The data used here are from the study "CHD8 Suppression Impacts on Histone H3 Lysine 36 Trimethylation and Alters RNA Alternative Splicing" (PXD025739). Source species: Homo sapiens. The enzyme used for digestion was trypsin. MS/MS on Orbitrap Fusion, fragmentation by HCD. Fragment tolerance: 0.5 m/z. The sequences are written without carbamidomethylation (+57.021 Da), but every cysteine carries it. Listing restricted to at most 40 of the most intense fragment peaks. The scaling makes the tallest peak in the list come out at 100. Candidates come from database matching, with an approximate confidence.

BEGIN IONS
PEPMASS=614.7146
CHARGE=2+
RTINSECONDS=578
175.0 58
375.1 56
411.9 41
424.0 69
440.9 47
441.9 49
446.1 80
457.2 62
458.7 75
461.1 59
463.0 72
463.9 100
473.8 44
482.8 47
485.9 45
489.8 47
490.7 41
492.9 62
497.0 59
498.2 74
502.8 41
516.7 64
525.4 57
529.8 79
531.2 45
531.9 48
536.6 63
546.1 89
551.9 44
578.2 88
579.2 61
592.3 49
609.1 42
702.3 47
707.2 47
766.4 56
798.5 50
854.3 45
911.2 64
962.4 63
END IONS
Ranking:
* DSDGM[Oxidation]DEQCR: 99%
Molecular formula: C43H69N15O23S2
Precursor mass error: +1.2 ppm
Bonds covered: 5 of 9
Protein match: Transcriptional regulator ATRX (ATRX, P46100)
Position in protein: 212-221
Protein's organism: Homo sapiens
Fragment annotation: 175.0 = y1 or a2; 375.1 = b4; 463.0 = y3; 592.3 = y4; 707.2 = y5; 854.3 = y6; 911.2 = y7